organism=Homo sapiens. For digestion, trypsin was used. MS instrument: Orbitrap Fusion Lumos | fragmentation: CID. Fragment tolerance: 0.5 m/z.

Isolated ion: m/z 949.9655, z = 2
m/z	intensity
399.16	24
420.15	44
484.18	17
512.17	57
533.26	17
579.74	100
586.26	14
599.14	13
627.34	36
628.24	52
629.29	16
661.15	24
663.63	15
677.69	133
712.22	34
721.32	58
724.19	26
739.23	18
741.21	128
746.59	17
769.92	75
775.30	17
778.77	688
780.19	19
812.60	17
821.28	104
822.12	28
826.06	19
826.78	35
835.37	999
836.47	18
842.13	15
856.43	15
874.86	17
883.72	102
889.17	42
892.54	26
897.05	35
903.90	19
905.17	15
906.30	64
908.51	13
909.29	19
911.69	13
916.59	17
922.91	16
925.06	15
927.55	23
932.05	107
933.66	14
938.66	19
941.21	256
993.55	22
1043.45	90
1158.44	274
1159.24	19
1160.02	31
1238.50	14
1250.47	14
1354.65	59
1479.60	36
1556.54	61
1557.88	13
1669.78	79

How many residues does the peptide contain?
Peptide length = 14 residues.

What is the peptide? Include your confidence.
(tmtpro)-DIQNMHDPVSDLPN (0.99)

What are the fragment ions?
835.37: b_12++
778.77: b_11++
1158.44: b_7+
941.21: precursor-H2O++
677.69: b_9++
741.21: y_7+
883.72: b_13++
579.74: b_7++
1043.45: b_6+
1669.78: b_12+
906.30: b_5+
1556.54: b_11+
1354.65: b_9+
721.32: b_10++
628.24: b_8++
420.15: b_1+
1479.60: y_13+
627.34: y_6-NH3+
724.19: y_7-NH3+
661.15: b_3+
993.55: y_9+

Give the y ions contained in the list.
y7, y9 and y13.

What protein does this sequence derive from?
Nebulette (NEBL, O76041), residues 272 to 285.

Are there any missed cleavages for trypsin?
None.

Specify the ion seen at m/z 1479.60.
m/z 1479.60, ion y_13+, the last 13 residues (IQNMHDPVSDLPN), charge 1+.